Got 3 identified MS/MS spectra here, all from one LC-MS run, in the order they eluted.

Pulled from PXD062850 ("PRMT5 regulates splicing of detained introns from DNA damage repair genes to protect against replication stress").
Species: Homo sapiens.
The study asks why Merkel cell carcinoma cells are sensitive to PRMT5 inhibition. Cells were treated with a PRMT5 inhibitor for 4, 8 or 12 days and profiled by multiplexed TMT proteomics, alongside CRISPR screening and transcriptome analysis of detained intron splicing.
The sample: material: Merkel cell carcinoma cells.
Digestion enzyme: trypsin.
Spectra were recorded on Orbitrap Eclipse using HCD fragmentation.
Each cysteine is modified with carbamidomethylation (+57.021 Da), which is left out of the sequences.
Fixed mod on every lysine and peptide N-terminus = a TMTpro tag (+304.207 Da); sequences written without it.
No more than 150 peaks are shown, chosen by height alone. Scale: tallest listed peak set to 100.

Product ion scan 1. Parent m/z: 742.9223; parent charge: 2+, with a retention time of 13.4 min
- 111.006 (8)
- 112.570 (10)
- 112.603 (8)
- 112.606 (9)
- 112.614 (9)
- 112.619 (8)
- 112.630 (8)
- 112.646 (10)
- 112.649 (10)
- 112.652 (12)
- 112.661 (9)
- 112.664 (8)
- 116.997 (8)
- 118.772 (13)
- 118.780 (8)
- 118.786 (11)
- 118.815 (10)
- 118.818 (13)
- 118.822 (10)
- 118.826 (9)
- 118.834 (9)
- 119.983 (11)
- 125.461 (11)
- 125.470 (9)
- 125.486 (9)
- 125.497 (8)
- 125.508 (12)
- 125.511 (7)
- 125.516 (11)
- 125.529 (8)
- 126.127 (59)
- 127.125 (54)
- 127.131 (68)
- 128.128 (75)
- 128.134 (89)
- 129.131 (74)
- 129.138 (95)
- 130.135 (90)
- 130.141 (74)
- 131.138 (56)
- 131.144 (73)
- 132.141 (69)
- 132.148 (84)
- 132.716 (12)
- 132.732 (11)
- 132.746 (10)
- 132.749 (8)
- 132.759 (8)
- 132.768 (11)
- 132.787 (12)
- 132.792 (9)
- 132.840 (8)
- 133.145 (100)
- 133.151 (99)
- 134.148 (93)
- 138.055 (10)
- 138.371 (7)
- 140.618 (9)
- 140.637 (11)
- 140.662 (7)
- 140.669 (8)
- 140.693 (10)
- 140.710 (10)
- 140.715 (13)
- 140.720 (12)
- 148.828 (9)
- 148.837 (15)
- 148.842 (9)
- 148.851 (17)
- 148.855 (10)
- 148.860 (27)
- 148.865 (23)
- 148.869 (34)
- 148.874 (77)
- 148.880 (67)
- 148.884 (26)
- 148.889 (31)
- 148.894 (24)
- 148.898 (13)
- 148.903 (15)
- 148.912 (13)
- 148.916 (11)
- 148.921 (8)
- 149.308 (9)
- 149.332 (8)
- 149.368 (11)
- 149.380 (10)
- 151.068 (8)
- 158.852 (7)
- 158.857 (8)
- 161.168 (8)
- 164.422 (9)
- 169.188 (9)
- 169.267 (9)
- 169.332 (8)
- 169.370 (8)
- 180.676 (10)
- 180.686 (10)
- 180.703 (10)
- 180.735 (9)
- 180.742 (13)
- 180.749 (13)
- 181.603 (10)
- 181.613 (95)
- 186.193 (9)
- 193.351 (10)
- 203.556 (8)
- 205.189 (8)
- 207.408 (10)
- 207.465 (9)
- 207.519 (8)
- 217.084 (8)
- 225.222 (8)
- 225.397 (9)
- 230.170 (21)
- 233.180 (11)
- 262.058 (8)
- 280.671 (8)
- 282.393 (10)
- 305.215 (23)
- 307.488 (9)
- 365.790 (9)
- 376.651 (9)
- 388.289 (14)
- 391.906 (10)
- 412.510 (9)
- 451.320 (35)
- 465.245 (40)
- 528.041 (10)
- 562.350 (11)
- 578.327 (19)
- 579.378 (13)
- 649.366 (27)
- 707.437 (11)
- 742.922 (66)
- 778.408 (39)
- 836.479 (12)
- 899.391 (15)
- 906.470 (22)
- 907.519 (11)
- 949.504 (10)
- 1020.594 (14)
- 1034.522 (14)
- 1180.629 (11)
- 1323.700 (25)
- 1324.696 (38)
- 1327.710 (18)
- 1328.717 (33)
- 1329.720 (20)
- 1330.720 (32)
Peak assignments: 451.320 [y1]; 579.378 [y2]; 707.437 [y3]; 836.479 [y4]; 907.519 [y5]; 1020.594 [y6]; 465.245 [b1]; 578.327 [b2]; 649.366 [b3]; 778.408 [b4]; 906.470 [b5]; 1034.522 [b6]; 562.350 [y2-NH3]; 742.922 [p²⁺]; 305.215 [tag ion]; 126.127 [tag reporter]; 127.125 [tag reporter]; 127.131 [tag reporter]; 128.128 [tag reporter]; 128.134 [tag reporter]; 129.131 [tag reporter]; 129.138 [tag reporter]; 130.135 [tag reporter]; 130.141 [tag reporter]; 131.138 [tag reporter]; 131.144 [tag reporter]; 132.141 [tag reporter]; 132.148 [tag reporter]; 133.145 [tag reporter]; 133.151 [tag reporter]; 134.148 [tag reporter]
Matches:
- CLAEQQK (prob. 99%)
Mass error: -0.9 ppm
Order not fixed by the main ion series: none

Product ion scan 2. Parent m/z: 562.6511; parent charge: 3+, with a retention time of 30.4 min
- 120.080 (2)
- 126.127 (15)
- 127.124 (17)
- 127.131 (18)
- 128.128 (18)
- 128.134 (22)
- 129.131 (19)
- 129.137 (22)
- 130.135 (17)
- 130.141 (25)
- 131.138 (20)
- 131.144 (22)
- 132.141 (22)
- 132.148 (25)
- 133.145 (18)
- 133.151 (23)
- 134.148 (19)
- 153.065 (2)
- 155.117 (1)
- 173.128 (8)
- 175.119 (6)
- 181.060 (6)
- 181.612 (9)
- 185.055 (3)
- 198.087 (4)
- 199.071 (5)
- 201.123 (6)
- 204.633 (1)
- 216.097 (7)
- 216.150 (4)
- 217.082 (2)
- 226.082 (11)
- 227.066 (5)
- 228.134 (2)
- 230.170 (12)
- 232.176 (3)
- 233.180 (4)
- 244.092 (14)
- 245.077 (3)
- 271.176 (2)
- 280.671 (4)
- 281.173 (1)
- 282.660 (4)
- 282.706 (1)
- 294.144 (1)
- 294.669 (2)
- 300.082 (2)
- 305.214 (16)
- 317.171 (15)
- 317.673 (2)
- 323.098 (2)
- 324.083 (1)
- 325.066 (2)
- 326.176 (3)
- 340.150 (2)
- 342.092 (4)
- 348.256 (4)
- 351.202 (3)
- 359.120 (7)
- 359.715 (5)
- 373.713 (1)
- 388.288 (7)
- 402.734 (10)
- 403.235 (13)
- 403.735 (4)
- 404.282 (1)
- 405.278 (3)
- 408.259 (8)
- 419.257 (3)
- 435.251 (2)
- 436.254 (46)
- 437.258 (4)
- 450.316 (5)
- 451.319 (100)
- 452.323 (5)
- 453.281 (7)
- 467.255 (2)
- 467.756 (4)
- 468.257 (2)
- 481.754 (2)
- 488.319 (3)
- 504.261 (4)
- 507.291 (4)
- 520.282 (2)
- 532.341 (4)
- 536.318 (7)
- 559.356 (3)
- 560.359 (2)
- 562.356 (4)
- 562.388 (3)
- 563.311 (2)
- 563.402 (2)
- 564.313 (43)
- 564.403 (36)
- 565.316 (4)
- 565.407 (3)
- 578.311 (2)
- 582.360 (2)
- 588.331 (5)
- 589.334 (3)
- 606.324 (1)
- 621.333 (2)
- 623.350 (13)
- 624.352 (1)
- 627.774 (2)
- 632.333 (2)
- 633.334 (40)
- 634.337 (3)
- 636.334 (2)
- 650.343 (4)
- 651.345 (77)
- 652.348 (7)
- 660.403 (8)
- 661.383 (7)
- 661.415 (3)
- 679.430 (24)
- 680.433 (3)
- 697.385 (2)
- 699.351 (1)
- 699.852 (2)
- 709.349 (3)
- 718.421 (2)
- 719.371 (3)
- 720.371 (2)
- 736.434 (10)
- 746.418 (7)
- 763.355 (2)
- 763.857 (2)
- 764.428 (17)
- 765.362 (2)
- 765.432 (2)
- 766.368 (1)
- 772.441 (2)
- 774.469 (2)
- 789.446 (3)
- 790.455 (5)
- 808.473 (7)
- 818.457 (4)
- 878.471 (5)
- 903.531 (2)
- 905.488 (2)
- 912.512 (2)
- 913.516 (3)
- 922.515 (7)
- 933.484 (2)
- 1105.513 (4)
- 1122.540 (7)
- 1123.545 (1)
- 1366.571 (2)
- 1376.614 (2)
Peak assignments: 451.319 [y1]; 564.403 [y2]; 282.706 [y2²⁺]; 679.430 [y3]; 808.473 [y4]; 922.515 [y5]; 436.254 [b1]; 564.313 [b2]; 651.345 [b3]; 764.428 [b4]; 878.471 [b5]; 1122.540 [b7]; 661.415 [y3-H2O]; 790.455 [y4-H2O]; 905.488 [y5-NH3]; 633.334 [b3-H2O]; 746.418 [b4-H2O]; 1105.513 [b7-NH3]; 408.259 [a1]; 536.318 [a2]; 623.350 [a3]; 736.434 [a4]; 173.128 [internal SI-CO]; 198.087 [internal QS-H2O]; 201.123 [internal SI]; 216.097 [internal QS]; 217.082 [internal ED-CO]; 226.082 [internal NE-H2O]; 227.066 [internal ED-H2O]; 228.134 [internal IN]; 244.092 [internal NE]; 245.077 [internal ED]; 359.120 [internal NED]; 305.214 [tag ion]; 126.127 [tag reporter]; 127.124 [tag reporter]; 127.131 [tag reporter]; 128.128 [tag reporter]; 128.134 [tag reporter]; 129.131 [tag reporter]; 129.137 [tag reporter]; 130.135 [tag reporter]; 130.141 [tag reporter]; 131.138 [tag reporter]; 131.144 [tag reporter]; 132.141 [tag reporter]; 132.148 [tag reporter]; 133.145 [tag reporter]; 133.151 [tag reporter]; 134.148 [tag reporter]; 437.258 [b1 isotope]; 452.323 [y1 isotope]; 565.316 [b2 isotope]; 565.407 [y2 isotope]; 624.352 [a3 isotope]; 634.337 [b3-H2O isotope]; 652.348 [b3 isotope]; 680.433 [y3 isotope]; 765.432 [b4 isotope]; 1123.545 [b7 isotope]
Matches:
- MQSINEDLK (prob. 99%)
Mass error: -0.0 ppm
Order not fixed by the main ion series: none

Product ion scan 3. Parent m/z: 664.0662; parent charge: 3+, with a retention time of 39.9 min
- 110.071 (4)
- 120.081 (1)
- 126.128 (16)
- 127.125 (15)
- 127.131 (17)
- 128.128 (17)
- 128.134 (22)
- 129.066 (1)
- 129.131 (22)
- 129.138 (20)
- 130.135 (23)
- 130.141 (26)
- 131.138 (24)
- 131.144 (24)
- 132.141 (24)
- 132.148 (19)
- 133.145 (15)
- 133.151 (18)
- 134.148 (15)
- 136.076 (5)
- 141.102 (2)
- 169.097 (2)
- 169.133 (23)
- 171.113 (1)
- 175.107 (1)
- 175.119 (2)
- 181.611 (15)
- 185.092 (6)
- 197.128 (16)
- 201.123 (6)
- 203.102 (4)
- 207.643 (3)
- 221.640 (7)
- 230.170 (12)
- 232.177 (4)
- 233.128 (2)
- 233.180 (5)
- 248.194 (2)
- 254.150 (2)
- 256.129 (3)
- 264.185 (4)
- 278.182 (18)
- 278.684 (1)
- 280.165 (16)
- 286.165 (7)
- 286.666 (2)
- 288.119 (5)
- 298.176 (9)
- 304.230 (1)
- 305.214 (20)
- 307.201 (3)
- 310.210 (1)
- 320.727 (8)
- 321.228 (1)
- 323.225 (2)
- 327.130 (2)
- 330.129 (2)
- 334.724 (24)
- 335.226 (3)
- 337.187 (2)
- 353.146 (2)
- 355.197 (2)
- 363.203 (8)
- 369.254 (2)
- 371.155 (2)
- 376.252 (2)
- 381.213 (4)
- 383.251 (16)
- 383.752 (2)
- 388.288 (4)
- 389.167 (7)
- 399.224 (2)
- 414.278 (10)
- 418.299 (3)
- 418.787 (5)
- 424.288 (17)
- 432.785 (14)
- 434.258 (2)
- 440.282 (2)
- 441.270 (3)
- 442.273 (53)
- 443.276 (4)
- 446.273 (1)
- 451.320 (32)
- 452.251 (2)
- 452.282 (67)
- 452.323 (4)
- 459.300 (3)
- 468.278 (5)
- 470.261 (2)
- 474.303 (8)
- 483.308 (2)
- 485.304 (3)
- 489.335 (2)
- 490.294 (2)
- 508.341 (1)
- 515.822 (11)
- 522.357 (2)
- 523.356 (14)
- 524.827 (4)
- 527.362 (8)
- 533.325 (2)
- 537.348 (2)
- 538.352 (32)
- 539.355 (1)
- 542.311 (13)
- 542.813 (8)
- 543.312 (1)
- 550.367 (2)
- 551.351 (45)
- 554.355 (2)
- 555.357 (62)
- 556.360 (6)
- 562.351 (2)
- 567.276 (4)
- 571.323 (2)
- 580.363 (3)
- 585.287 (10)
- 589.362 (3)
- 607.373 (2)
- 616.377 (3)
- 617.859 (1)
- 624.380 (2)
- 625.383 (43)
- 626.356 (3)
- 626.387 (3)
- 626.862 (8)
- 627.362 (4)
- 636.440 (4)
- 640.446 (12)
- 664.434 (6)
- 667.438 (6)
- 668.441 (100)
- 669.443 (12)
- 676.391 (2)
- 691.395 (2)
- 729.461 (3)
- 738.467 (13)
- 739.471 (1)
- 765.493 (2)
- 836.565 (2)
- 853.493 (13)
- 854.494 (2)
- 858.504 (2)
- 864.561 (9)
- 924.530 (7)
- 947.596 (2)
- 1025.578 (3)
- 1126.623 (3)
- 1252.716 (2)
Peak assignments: 451.320 [y1]; 538.352 [y2]; 625.383 [y3]; 738.467 [y4]; 853.493 [y5]; 924.530 [y6]; 1025.578 [y7]; 1126.623 [y8]; 442.273 [b1]; 221.640 [b1²⁺]; 555.357 [b2]; 278.182 [b2²⁺]; 668.441 [b3]; 334.724 [b3²⁺]; 765.493 [b4]; 383.251 [b4²⁺]; 864.561 [b5]; 432.785 [b5²⁺]; 483.308 [b6²⁺]; 1252.716 [b9]; 626.862 [b9²⁺]; 607.373 [y3-H2O]; 537.348 [b2-H2O]; 947.596 [b6-H2O]; 474.303 [b6-H2O²⁺]; 524.827 [b7-H2O²⁺]; 617.859 [b9-H2O²⁺]; 414.278 [a1]; 527.362 [a2]; 640.446 [a3]; 836.565 [a5]; 169.133 [internal PV-CO]; 175.107 [internal TT-CO]; 185.092 [internal TT-H2O]; 197.128 [internal PV]; 201.123 [internal VT]; 203.102 [internal TT]; 280.165 [internal PVT-H2O]; 288.119 [internal TAD]; 298.176 [internal PVT]; 310.210 [internal LPV]; 389.167 [internal TTAD]; 399.224 [internal PVTT]; 470.261 [internal PVTTA]; 585.287 [internal PVTTAD]; 110.071 [Imm-H]; 305.214 [tag ion]; 126.128 [tag reporter]; 127.125 [tag reporter]; 127.131 [tag reporter]; 128.128 [tag reporter]; 128.134 [tag reporter]; 129.131 [tag reporter]; 129.138 [tag reporter]; 130.135 [tag reporter]; 130.141 [tag reporter]; 131.138 [tag reporter]; 131.144 [tag reporter]; 132.141 [tag reporter]; 132.148 [tag reporter]; 133.145 [tag reporter]; 133.151 [tag reporter]; 134.148 [tag reporter]; 278.684 [b2²⁺ isotope]; 335.226 [b3²⁺ isotope]; 383.752 [b4²⁺ isotope]; 443.276 [b1 isotope]; 452.323 [y1 isotope]; 539.355 [y2 isotope]; 556.360 [b2 isotope]; 626.387 [y3 isotope]; 627.362 [b9²⁺ isotope]; 669.443 [b3 isotope]; 739.471 [y4 isotope]; 854.494 [y5 isotope]
Matches:
- HLLPVTTADLSSK (prob. 99%)
Mass error: +0.6 ppm
Order not fixed by the main ion series: none